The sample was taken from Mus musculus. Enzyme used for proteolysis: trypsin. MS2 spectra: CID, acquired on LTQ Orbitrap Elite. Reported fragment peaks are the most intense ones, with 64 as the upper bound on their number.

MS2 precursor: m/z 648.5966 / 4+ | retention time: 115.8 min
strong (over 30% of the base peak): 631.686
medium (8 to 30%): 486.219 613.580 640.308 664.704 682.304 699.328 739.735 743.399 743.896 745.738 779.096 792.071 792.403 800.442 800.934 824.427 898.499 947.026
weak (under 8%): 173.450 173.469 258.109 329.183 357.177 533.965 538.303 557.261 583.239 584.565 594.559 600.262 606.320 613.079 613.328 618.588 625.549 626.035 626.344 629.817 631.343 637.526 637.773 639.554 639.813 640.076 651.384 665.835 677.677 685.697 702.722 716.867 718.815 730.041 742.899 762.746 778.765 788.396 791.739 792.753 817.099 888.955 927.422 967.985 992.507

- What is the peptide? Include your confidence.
  AADVENVPPVISTPHHYLISIYR [very strong, 99%]

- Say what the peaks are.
  538.303 is y4; 651.384 is y5; 743.896 is y12 2+; 800.442 is y13 2+; 533.965 is y13 3+; 898.499 is y15 2+; 947.026 is y16 2+; 631.686 is y16 3+; 664.704 is y17 3+; 702.722 is y18 3+; 745.738 is y19 3+; 778.765 is y20 3+; 817.099 is y21 3+; 613.079 is y21 4+; 258.109 is b3; 357.177 is b4; 486.219 is b5; 600.262 is b6; 699.328 is b7; 992.507 is b10; 583.239 is b6-NH3; 682.304 is b7-NH3; 329.183 is a4; 613.328 is y21 4+ isotope; 613.580 is y21 4+ 2nd isotope; 779.096 is y20 3+ isotope